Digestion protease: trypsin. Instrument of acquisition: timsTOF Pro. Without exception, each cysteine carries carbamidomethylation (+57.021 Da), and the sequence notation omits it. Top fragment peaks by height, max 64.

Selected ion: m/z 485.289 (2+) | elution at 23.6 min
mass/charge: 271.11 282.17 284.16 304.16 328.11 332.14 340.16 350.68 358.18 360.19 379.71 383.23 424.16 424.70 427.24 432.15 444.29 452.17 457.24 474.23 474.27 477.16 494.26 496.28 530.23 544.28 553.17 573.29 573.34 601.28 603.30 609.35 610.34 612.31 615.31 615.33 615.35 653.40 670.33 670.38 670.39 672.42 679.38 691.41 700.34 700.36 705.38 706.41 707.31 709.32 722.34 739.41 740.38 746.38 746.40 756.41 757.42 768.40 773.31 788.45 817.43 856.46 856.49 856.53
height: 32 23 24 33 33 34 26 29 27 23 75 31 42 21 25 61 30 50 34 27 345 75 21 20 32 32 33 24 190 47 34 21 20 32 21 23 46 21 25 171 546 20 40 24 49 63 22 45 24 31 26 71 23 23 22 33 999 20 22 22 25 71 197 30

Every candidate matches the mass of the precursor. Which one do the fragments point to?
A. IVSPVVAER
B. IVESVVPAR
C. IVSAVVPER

It is A, IVSPVVAER.

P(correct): 0.99
Matched peaks:
757.42	y7
670.39	y6
474.27	y4
856.49	y8
573.34	y5
739.41	y7-18
457.24	y4-17
304.16	y2
358.18	y3-17
284.16	int. VSP
740.38	y7-17
496.28	int. PVVAE